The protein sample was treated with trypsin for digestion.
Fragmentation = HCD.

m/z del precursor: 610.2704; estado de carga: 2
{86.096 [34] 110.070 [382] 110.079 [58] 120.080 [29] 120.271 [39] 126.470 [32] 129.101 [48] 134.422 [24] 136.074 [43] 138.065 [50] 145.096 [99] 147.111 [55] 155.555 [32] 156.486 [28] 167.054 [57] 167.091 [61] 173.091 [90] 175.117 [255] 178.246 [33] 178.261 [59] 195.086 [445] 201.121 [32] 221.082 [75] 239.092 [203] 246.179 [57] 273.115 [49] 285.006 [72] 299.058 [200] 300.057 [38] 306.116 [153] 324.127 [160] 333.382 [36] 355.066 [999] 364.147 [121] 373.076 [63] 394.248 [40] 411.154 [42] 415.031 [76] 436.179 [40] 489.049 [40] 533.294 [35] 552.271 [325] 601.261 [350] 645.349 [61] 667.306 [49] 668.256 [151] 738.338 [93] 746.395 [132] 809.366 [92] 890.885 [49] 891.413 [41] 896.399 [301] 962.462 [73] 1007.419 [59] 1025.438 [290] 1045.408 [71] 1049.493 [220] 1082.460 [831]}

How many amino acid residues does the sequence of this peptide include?
Peptide length = 11 residues.

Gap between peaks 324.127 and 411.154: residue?
The distance between the peaks is 87.027, which fits the residue mass of serine (S), 87.032.

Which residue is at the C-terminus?
Arginine (R)

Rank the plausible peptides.
HGESAADVYDR, probability 99%

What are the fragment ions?
175.117 → y1
552.271 → y4
738.338 → y6
809.366 → y7
896.399 → y8
1025.438 → y9
1082.460 → y10
195.086 → b2
324.127 → b3
411.154 → b4
668.256 → b7
1045.408 → b10
273.115 → y2-NH3
436.179 → y3-NH3
306.116 → b3-H2O
167.091 → a2
601.261 → prec-H2O++
110.070 → imm(H)
136.074 → imm(Y)

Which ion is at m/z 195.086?
m/z 195.086 is due to b2, that is, the first 2 residues (HG), charge 1+.

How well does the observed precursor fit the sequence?
Theory gives m/z 610.2705; the error is then -0.2 ppm.

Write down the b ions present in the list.
b2, b3, b4, b7 and b10.

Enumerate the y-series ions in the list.
y1, y4, y6, y7, y8, y9 and y10.